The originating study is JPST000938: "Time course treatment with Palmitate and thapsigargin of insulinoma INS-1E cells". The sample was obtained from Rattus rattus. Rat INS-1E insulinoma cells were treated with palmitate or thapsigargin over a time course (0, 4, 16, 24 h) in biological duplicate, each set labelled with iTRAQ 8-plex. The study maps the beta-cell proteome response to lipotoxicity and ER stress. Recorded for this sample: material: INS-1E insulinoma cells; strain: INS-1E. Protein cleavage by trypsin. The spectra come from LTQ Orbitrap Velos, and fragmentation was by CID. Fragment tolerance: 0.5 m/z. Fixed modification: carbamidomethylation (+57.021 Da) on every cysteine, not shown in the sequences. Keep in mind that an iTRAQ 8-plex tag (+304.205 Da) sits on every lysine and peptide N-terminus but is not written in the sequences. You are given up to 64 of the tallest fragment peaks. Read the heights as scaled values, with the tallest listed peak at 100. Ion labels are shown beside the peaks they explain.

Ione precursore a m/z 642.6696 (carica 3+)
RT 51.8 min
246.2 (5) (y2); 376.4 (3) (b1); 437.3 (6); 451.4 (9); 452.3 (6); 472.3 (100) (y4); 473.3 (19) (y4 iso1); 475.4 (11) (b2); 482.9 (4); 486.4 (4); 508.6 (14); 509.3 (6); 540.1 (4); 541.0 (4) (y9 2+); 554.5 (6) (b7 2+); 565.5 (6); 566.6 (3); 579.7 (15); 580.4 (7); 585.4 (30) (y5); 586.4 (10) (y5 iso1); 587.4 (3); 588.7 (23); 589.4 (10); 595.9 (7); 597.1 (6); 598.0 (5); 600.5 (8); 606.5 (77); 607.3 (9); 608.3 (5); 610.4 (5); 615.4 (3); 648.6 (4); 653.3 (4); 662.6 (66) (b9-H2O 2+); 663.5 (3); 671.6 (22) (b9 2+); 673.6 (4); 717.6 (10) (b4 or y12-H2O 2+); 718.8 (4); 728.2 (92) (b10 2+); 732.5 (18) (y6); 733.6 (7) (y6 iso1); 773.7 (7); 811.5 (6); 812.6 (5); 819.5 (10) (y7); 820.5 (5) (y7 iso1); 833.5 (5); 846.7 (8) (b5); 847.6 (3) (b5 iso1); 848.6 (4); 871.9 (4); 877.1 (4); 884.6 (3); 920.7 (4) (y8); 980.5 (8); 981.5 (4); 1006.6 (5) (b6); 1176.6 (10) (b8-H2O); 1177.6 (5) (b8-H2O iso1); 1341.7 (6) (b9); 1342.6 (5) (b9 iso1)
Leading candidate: AVLEECTSFIPEAR (99%)
Molecular formula: C77[13C]7H136N21[15N]O27S
Calculated monoisotopic mass: 1924.9871 Da
Cleavages seen: 9 of 13
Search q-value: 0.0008
Order taken from the database: L3-E5, P11-E12, A13-R14